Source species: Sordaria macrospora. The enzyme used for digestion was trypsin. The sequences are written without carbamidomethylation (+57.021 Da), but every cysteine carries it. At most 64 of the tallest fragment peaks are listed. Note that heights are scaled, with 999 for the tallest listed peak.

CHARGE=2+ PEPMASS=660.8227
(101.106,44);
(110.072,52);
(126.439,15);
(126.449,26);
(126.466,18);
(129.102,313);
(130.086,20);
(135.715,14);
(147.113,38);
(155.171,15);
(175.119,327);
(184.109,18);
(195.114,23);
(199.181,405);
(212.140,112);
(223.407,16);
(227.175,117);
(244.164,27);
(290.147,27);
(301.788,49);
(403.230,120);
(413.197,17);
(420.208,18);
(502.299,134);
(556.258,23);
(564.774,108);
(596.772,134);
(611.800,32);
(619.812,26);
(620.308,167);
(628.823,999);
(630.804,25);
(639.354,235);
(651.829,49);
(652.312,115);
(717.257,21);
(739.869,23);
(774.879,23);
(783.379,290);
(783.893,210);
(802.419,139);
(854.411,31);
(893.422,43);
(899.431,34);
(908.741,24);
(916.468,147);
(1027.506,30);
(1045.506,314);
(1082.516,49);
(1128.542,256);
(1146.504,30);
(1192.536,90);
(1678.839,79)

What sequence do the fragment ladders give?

The precursor appears at m/z 660.8227 with charge 2+; its neutral mass is 1319.631 Da.

y-ion ladder, read starting at the C-terminus, from H2O plus a proton (19.018):
y1 175.119: +156.101 = R
y2 290.147: +115.028 = D
y3 403.230: +113.083 = L/I
y4 502.299: +99.069 = V
y5 639.354: +137.055 = H
y6 802.419: +163.065 = Y
y7 916.468: +114.049 = N
y8 1045.506: +129.038 = E
y9 1192.536: +147.030 = M(+15.99)
Final y -> MH+: 128.10 = K

The matched sequence, KM[Oxidation]ENYHVLDR, has a theoretical mass of 1319.629 Da. Telling L from I takes more than these masses.

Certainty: 0.99
Fragment matches:
628.823,prec-64(2+)
175.119,y(1)
1045.506,y(8)
1128.542,y(9)-64
639.354,y(5)
916.468,y(7)
802.419,y(6)
502.299,y(4)
596.772,y(9)(2+)
403.230,y(3)
652.312,prec-17(2+)
212.140,b(2)-64
564.774,y(9)-64(2+)
1192.536,y(9)
110.072,imm(H)
101.106,a(1)
899.431,y(7)-17
854.411,b(7)-64
1027.506,y(8)-18
290.147,y(2)